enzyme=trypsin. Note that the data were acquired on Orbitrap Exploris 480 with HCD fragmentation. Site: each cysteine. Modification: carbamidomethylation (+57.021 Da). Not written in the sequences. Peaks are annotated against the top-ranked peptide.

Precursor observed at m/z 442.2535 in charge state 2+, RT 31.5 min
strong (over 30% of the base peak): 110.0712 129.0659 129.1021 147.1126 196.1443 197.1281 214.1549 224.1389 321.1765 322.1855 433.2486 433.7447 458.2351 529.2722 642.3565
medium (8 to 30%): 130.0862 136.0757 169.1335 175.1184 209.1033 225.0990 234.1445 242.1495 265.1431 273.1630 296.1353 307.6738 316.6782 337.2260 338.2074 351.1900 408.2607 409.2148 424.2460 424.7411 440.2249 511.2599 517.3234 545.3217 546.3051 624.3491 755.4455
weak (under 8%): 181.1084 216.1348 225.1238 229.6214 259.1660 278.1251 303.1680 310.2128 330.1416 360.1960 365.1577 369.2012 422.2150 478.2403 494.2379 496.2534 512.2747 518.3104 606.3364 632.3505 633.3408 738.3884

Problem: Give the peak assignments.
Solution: imm(H) = 110.0712 | y1-18 = 129.1021 | y1-17 = 130.0862 | y1 = 147.1126 | internal AH-28 = 181.1084 | internal AH = 209.1033 | a2 = 214.1549 | y2-18 = 216.1348 | b2-18 = 224.1389 | internal HS = 225.0990 | b2-17 = 225.1238 | y4^2+ = 229.6214 | y2 = 234.1445 | b2 = 242.1495 | y5^2+ = 265.1431 | b5-18^2+ = 273.1630 | internal AHS-18 = 278.1251 | internal AHS = 296.1353 | y3-18 = 303.1680 | b6-18^2+ = 316.6782 | y3 = 321.1765 | internal IAH = 322.1855 | b3-18 = 337.2260 | b3-17 = 338.2074 | b7-18^2+ = 360.1960 | b7^2+ = 369.2012 | b4-18 = 408.2607 | precursor-18^2+ = 433.2486 | y4-18 = 440.2249 | y4 = 458.2351 | y5-18 = 511.2599 | y5 = 529.2722 | b5-18 = 545.3217 | b5-17 = 546.3051 | y6-18 = 624.3491 | b6-18 = 632.3505 | b6-17 = 633.3408 | y6 = 642.3565 | y7 = 755.4455

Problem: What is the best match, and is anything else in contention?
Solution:
  QIIAHSSK: 0.99

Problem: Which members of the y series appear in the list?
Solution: y1, y2, y3, y4, y5, y6 and y7.

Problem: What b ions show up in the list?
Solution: b2 and b7.

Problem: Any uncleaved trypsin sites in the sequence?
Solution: Zero missed sites.

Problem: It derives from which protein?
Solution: Rab3 GTPase-activating protein catalytic subunit (Rab3gap1, Q80UJ7), residues 810 to 817.